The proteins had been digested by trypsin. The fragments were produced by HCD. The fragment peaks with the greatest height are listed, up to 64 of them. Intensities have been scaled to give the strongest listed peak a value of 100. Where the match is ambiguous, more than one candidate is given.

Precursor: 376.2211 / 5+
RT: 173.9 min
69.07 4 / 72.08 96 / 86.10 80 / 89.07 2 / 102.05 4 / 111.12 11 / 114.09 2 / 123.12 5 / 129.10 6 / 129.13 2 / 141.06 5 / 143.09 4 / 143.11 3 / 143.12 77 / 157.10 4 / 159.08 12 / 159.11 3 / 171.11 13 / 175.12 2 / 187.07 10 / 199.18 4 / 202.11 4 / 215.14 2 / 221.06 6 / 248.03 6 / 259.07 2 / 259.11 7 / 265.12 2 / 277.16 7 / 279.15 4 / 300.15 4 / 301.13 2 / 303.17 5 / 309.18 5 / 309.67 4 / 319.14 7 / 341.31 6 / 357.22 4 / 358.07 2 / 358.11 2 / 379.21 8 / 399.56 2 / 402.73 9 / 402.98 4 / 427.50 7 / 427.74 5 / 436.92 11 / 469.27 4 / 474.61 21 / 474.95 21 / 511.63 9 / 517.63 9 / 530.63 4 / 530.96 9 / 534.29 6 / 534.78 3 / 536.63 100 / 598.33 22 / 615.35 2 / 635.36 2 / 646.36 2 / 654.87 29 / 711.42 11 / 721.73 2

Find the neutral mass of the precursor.
1876.069 Da, obtained as 5 × (m/z − 1.00728).

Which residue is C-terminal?
Arginine, R.

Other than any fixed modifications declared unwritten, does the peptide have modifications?
No.

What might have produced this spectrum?
GLVGEIIKRFEQKGFR
Certainty: 99%
Runners-up: none close

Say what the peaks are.
72.08: imm. V
86.10: imm. L/I
102.05: imm. E
129.10: int VG-CO
143.12: a2+
157.10: int VG
159.08: int GE-CO
171.11: b2+
175.12: y1+
187.07: int GE
300.15: int GEI
309.67: y5-NH3++
379.21: y3+
436.92: y10+++
474.61: y11+++
474.95: y11+++ M+1
517.63: y12+++
534.29: y8++
536.63: y13+++
598.33: y9++
635.36: y5+
646.36: y10-NH3++
654.87: y10++
711.42: y11++

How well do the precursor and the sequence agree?
m/z calculated: 376.2209. Resulting error: +0.4 ppm.

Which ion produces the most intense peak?
You are looking at y13+++ at m/z 536.63, which corresponds to the last 13 residues (GEIIKRFEQKGFR), charge 3+.

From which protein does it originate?
Nucleoside diphosphate kinase A (NME1, P15531), residues 19 to 34; the same sequence is also encoded elsewhere (other genes: 1).